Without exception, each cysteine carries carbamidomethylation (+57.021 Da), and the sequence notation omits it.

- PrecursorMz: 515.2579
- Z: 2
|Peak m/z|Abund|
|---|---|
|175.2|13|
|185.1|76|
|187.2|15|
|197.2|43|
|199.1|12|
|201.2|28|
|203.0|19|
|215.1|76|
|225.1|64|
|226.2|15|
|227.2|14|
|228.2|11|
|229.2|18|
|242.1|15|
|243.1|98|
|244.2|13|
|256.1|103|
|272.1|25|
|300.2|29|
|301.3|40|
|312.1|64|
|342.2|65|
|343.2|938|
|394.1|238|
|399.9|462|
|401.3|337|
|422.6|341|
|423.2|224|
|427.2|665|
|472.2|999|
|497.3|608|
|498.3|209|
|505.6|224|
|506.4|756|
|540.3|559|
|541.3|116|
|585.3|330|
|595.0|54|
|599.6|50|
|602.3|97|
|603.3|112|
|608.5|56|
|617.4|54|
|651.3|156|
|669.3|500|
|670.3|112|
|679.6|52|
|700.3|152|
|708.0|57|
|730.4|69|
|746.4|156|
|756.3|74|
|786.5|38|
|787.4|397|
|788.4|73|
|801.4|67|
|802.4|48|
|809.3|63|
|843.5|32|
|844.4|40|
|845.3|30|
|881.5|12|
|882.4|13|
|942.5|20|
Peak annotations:
* 185.1 = y1 +R[+10.0083]
* 256.1 = y2 +A
* 343.2 = y3 +S
* 472.2 = y4 +E
* 585.3 = y5 +L
* 700.3 = y6 +D
* 787.4 = y7 +S
* 394.1 = y7(2+)
* 243.1 = b2 +EL
* 845.3 = b8
* 882.4 = y8-H2O
* 225.1 = b2-H2O
* 312.1 = b3-H2O
* 427.2 = b4-H2O
* 540.3 = b5-H2O
* 669.3 = b6-H2O
* 756.3 = b7-H2O
* 215.1 = a2
* 746.4 = a7
* 506.4 = parent-H2O(2+)
* 541.3 = b5-H2O M+1
* 670.3 = b6-H2O M+1
* 788.4 = y7 M+1
Top candidate: ELSDLESAR[+10.0083] (99%)
PTMs: a heavy SILAC label on R9
Elemental formula: C35[13C]6H70N8[15N]4O18
Theoretical neutral mass: 1028.5014 Da
Matched intensity: 63%
Cleavages seen: 7 of 8
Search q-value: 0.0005
Protein match: Multifunctional protein CAD (CAD, P27708)
Residues: 1067-1075
Taxon: Homo sapiens
Measured neutral mass: 1028.501 Da
Residues whose order the peaks leave open: E1-L2

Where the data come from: The sample was taken from Homo sapiens. The study searches for cellular proteins that bind the interferon-induced antiviral protein MX2 in human 293T cells. Tagged MX2, MX1, the MX2 R11-13A mutant, GFP or GFP fused to the MX2 amino-terminal domain, or empty vector were over-expressed in cells labelled by 3-plex SILAC, affinity purified, pooled and compared by binding protein ratios. Sample details: strain: 293T; material: cell lysate; extract: streptavidin affinity purification. Enzymatic digestion was performed using trypsin. Instrument of acquisition: LTQ Orbitrap Velos. Fragment m/z values are accurate only to about 0.5.